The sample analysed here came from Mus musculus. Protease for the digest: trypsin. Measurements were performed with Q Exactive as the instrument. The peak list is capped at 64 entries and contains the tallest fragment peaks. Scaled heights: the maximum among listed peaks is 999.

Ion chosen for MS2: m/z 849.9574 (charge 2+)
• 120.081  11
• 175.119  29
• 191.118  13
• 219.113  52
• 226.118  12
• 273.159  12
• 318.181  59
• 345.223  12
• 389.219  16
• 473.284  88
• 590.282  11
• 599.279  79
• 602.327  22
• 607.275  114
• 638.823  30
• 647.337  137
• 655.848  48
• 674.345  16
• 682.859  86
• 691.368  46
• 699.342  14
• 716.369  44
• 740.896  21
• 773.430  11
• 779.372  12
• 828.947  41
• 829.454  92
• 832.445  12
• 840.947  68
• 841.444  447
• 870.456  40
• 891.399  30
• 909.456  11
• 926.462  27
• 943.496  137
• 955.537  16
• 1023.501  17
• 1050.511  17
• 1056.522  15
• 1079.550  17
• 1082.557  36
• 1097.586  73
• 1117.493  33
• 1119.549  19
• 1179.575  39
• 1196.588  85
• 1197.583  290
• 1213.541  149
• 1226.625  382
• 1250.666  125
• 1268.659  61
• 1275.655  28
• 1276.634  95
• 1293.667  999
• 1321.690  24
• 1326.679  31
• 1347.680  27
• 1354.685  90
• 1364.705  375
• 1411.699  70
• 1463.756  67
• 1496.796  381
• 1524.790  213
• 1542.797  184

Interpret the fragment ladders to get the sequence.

For the precursor at m/z 849.9574 in charge state 2+, the neutral mass is 1697.900 Da.

y-ion series, C-terminus onward, starting at 19.018 (water plus a proton):
y1 175.119: +156.101 = R
y3 345.223: +170.104 = perhaps A + V, or G + L/I (order unknown)
y4 473.284: +128.061 = Q
y5 602.327: +129.043 = E
y6 716.369: +114.042 = N
y7 829.454: +113.085 = L/I
y8 943.496: +114.042 = N
Step from the final y ion to the whole peptide (MH+): 755.41 = residues not identified by this step

Starting from a proton (1.007), the b series reads from the N-terminus:
b2 219.113: +218.106 = perhaps A + F (order unknown)
b3 318.181: +99.068 = V
b4 389.219: +71.038 = A
b? 870.456: +481.237 = residues not identified by this step
b? 1097.586: +227.130 = perhaps A + R, or L/I + N, or Q + V (order unknown)
b? 1226.625: +129.039 = E
b? 1354.685: +128.060 = Q
b? 1411.699: +57.014 = G
b? 1524.790: +113.091 = L/I
End of the b ladder to MH+ - H2O: 156.11 = R

The complement of y 943.496 lies 367.20 from b 389.219: residues not identified by this step

Together the steps give {218.106}VA{367.20}NLNEQGLR, with each open stretch written as its mass. Mass does not tell L from I, so L stands for either.

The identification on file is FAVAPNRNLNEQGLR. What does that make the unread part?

FA accounts for the 218.106 gap (calc. 218.106).
PNR accounts for the 367.20 gap (calc. 367.197).
Total: 1697.896 Da calculated, 1697.900 Da from the precursor.

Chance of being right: 99%
Interpreted peaks:
immonium F: 120.081
y1: 175.119
a2: 191.118
b2: 219.113
b3: 318.181
y3: 345.223
b4: 389.219
y4: 473.284
y5: 602.327
y11-NH3(2+): 647.337
y11(2+): 655.848
y12-NH3(2+): 682.859
y12(2+): 691.368
y6-NH3: 699.342
y6: 716.369
y13(2+): 740.896
y7: 829.454
p-H2O(2+): 840.947
p-NH3(2+): 841.444
b8: 870.456
y8-NH3: 926.462
y8: 943.496
b10: 1097.586
b11: 1226.625
y11-NH3: 1293.667
b12: 1354.685
y12-NH3: 1364.705
b13: 1411.699
a14: 1496.796
b14: 1524.790